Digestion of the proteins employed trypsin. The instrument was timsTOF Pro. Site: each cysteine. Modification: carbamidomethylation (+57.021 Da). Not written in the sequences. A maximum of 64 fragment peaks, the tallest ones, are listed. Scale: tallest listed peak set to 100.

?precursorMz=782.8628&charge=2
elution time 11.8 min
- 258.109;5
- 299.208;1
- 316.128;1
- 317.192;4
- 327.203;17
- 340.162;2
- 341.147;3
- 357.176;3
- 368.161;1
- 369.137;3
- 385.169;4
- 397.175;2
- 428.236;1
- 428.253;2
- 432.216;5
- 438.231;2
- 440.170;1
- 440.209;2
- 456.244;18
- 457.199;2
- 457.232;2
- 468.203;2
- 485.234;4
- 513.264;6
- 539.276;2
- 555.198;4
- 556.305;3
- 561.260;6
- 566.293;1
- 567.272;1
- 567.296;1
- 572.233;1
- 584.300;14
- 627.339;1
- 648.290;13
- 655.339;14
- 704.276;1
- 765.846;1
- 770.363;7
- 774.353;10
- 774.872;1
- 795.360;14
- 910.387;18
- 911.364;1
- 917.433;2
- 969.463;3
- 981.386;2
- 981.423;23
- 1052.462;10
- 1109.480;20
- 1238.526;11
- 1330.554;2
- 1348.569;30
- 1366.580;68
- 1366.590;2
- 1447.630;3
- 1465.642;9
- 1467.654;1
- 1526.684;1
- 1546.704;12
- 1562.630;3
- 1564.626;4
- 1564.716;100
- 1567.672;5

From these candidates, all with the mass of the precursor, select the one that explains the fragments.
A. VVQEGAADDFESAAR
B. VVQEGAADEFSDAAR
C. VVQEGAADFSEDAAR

Candidate C. Matched b and y fragment ions: 15 for A, 16 for B and 19 for C.

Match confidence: 0.99
Matched peaks:
317.192	y3
432.216	y4
561.260	y5
648.290	y6
795.360	y7
910.387	y8
981.423	y9
1052.462	y10
1109.480	y11
1238.526	y12
1366.590	y13
1465.642	y14
327.203	b3
456.244	b4
513.264	b5
584.300	b6
655.339	b7
770.363	b8
917.433	b9
1348.569	y13-H2O
1447.630	y14-H2O
438.231	b4-H2O
566.293	b6-H2O
567.272	b6-NH3
299.208	a3
556.305	a6
627.339	a7
774.353	p-NH3++
1564.716	p
258.109	internal QE
357.176	internal VQE